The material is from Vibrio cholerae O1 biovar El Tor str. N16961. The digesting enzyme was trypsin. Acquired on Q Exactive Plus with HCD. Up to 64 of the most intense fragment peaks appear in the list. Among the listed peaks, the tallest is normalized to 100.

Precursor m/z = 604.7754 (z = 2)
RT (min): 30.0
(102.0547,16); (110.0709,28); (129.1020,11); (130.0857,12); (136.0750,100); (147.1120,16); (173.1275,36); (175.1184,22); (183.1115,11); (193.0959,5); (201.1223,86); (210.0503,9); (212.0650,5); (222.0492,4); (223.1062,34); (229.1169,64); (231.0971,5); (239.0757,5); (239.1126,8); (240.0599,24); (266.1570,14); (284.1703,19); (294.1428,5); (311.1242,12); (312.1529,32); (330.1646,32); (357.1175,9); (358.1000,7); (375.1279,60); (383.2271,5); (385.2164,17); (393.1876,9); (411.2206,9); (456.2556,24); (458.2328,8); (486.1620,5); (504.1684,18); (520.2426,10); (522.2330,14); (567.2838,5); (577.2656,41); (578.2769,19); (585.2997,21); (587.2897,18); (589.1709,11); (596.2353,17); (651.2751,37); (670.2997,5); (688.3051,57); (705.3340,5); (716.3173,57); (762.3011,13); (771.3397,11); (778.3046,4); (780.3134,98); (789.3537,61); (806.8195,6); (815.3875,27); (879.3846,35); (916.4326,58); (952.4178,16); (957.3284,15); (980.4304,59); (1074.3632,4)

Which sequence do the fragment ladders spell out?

The precursor ion at m/z 604.7754 carries charge 2+, so its neutral mass is 1207.536 Da.

y-ion ladder, read starting at the C-terminus, from H2O plus a proton (19.018):
y1 175.1184: +156.1006 = R
y3 393.1876: +218.0692 = possibly A + M(+15.99), or M + S
y4 522.2330: +129.0454 = E
y5 651.2751: +129.0421 = E
y6 780.3134: +129.0383 = E
y7 879.3846: +99.0712 = V
y8 980.4304: +101.0458 = T
The whole peptide (MH+) lies 228.11 above the last y ion, matching possibly D + L/I, or E + V, or M + P

b ladder as read from the N-terminus, with a proton (1.007) as the base:
b2 229.1169: +228.1096 = possibly D + L/I, or E + V, or M + P
b3 330.1646: +101.0477 = T

From these steps alone: <gap 228.1096>TVEEE<gap 218.0692>R.

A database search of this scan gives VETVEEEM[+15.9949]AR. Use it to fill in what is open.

228.1096: VE, 228.111 by calculation
218.0692: M[+15.9949]A, 218.073 by calculation
Peptide mass: 1207.539 Da (calculated).

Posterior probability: 0.99
Peaks accounted for: 102.0547: imm E; 175.1184: y(1); 201.1223: a(2); 229.1169: b(2); 312.1529: b(3)-H2O; 330.1646: b(3); 393.1876: y(3); 411.2206: b(4)-H2O; 458.2328: y(4)-CH4SO; 522.2330: y(4); 651.2751: y(5); 716.3173: y(6)-CH4SO; 762.3011: y(6)-H2O; 780.3134: y(6); 815.3875: y(7)-CH4SO; 879.3846: y(7); 916.4326: y(8)-CH4SO; 980.4304: y(8)